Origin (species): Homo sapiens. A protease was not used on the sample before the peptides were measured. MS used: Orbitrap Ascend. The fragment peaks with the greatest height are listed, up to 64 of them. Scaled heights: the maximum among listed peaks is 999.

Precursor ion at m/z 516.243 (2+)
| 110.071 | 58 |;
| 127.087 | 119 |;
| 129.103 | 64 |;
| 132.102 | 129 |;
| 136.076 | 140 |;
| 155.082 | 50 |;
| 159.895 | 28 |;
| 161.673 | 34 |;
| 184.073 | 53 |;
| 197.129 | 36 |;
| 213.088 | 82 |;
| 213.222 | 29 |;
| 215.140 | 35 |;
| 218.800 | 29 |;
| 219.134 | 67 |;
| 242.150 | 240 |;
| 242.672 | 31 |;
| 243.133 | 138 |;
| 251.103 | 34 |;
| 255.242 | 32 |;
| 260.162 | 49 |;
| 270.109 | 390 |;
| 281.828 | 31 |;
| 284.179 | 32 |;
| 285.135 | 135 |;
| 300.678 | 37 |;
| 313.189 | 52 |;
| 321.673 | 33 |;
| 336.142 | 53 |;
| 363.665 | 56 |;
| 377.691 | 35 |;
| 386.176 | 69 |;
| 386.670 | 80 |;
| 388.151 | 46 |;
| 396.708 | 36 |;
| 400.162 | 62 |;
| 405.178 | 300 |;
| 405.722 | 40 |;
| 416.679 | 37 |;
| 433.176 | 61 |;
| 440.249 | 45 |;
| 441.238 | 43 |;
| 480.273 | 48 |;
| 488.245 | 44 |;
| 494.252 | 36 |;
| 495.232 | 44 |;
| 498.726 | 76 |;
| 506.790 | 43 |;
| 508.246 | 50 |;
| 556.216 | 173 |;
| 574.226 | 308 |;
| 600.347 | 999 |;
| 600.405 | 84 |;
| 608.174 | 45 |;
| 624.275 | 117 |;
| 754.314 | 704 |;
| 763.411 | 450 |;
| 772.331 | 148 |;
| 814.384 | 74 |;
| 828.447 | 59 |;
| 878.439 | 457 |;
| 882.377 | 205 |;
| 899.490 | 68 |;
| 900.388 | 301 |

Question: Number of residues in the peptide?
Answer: 9 residues.

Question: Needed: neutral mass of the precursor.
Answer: 1030.471 Da, obtained as 2 × (m/z − 1.00728).

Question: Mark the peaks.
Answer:
132.10	y1
260.16	y2
285.14	b2
400.16	b3
574.23	b5
336.14	b6++
772.33	b7
386.67	b7++
900.39	b8
242.15	y2-H2O
243.13	y2-NH3
440.25	y4-H2O
441.24	y4-NH3
556.22	b5-H2O
754.31	b7-H2O
882.38	b8-H2O
110.07	imm H

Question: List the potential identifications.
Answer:
* FHDSSPTQI (prob. 99%)
Likely also present: GPDYPRQSI (2+, m/z 516.76): b2 155.08, y2 219.13, b3 270.11, b4 433.18, y5 600.35, y6 763.41, b7 814.38, y7 878.44